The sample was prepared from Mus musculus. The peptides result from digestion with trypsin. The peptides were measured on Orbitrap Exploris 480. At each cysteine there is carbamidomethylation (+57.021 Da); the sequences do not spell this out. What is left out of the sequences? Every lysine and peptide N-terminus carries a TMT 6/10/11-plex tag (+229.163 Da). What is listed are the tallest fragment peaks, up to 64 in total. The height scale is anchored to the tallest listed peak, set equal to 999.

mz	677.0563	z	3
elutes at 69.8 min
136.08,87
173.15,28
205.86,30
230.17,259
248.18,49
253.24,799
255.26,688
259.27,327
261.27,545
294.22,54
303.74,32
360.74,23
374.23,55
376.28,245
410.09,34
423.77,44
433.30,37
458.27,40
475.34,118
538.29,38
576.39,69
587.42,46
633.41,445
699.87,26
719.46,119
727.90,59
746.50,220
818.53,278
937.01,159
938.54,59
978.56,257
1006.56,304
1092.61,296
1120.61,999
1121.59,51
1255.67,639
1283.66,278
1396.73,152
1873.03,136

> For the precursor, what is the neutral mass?
Multiplying (m/z − 1.00728) by 3 gives a neutral mass of 2028.147 Da.

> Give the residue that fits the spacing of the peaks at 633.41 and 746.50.
Observed 113.09, residue mass 113.08, matched to leucine or isoleucine (L/I).

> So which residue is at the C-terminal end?
K = lysine.

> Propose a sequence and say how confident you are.
  KCVCNYLGTVK (near certain)

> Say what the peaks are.
1120.61 [b5], 1255.67 [a6], 633.41 [y4], 1006.56 [b4], 1092.61 [a5], 1283.66 [b6], 818.53 [a3], 230.17 [cleaved tag], 978.56 [a4], 376.28 [y1], 746.50 [y5], 1396.73 [b7], 719.46 [a2], 475.34 [y2], 136.08 [immonium Y], 576.39 [y3], 374.23 [b2^2+], 294.22 [b1^2+], 587.42 [b1], 423.77 [b3^2+]

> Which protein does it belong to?
Laminin subunit beta-1 (Lamb1, P02469), residues 1027 to 1037.

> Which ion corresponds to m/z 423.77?
The ion b3^2+ gives the peak at m/z 423.77; it corresponds to the first 3 residues (KCV), charge 2+.

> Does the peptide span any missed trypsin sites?
1, on the C-terminal side of K1.